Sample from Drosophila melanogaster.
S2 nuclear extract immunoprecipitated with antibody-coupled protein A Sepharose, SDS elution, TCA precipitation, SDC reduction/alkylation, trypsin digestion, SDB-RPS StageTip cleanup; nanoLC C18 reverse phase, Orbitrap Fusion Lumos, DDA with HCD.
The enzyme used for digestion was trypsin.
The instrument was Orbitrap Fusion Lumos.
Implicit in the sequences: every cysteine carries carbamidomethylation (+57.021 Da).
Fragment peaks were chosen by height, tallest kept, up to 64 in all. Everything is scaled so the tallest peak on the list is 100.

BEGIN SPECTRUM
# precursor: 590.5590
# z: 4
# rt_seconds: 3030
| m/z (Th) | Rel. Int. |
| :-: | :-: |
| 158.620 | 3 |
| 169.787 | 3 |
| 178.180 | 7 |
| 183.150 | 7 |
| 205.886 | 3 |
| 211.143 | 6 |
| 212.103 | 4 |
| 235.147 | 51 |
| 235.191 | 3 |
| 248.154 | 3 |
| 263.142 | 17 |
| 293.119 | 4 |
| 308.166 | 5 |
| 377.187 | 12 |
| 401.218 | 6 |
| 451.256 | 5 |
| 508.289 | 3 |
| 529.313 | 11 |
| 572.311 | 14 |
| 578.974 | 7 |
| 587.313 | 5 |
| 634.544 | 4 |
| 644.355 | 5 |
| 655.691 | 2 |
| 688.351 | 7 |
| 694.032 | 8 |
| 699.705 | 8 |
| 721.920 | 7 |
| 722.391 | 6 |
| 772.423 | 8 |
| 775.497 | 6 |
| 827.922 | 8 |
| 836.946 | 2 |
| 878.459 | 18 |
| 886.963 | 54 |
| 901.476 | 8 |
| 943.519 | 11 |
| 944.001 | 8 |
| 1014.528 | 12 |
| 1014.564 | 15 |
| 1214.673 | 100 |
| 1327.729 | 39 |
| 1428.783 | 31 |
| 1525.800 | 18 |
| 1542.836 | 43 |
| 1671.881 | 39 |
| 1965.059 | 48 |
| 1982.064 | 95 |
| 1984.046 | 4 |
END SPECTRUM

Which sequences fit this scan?
YVNPLTENTLAEIEKDKPER, very strong

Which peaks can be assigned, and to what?
235.147 -> a2, 263.142 -> b2, 377.187 -> b3, 401.218 -> y3, 529.313 -> y4, 572.311 -> y9++, 587.313 -> b5, 644.355 -> y5, 699.705 -> y18+++, 772.423 -> y6, 827.922 -> y14-NH3++, 878.459 -> y15-NH3++, 886.963 -> y15++, 901.476 -> y7, 943.519 -> y16++, 1014.564 -> y8, 1214.673 -> y10, 1327.729 -> y11, 1428.783 -> y12, 1525.800 -> y13-NH3, 1542.836 -> y13, 1671.881 -> y14, 1965.059 -> y17-H2O

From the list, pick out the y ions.
y3, y4, y5, y6, y7, y8, y9, y10, y11, y12, y13, y14, y15, y16 and y18.

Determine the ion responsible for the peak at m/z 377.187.
The identity of the m/z 377.187 peak is b3: the first 3 residues (YVN), charge 1+.

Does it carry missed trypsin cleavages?
No cut occurred after K15, so the count is 1.